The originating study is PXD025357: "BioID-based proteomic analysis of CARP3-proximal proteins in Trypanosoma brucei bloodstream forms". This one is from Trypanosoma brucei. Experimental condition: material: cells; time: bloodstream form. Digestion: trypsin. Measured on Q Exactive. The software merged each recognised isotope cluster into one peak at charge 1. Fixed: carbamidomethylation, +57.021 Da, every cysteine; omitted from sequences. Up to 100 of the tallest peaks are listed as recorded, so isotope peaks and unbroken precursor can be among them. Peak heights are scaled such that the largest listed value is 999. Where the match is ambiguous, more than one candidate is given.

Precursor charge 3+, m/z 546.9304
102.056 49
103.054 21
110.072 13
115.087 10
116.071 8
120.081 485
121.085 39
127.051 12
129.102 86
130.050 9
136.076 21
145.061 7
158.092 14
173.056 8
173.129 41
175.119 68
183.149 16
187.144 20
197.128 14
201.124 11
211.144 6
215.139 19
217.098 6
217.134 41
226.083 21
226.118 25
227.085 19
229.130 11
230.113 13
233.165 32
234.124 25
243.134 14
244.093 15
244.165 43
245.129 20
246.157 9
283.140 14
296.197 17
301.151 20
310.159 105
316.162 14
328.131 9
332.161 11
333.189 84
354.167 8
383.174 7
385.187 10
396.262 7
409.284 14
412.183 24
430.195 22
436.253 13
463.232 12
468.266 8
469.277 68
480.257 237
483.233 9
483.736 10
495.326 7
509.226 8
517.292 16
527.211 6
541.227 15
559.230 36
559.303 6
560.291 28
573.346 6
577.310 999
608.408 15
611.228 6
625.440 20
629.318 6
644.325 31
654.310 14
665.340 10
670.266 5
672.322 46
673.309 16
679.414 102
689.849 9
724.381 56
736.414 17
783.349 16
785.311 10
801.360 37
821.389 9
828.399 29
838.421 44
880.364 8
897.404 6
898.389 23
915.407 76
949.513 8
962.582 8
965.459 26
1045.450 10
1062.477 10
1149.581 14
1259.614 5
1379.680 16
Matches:
- GDKEELENFPFSAR | firm, 99%
Theoretical neutral mass: 1637.7686 Da; Error: +0.5 ppm; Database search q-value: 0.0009; Taxon: Trypanosoma brucei; Specificity: one end was not made by the enzyme; Order taken from the database: G1-D2, E5-L6
Assignments:
imm(E) 102.056
imm(F) 120.081
imm(F) iso1 121.085
a2 145.061
y1-NH3 158.092
b2 173.056
y1 175.119
EL-CO internal 215.139
FP-CO internal 217.134
EN-H2O internal 226.083
y2-NH3 229.130
EL internal 243.134
EN internal 244.093
FP internal 245.129
y2 246.157
b3-H2O 283.140
b3 301.151
y3-NH3 316.162
PFS internal 332.161
y3 333.189
b4-H2O 412.183
b4 430.195
y4-NH3 463.232
y4 480.257
b5-H2O 541.227
y5-H2O 559.303
y5 577.310
a6 644.325
b6-H2O 654.310
b6 672.322
y6 724.381
b7-H2O 783.349
b7 801.360
y7-NH3 821.389
y7 838.421
b8-H2O 897.404
b8 915.407
b9-NH3 1045.450
b9 1062.477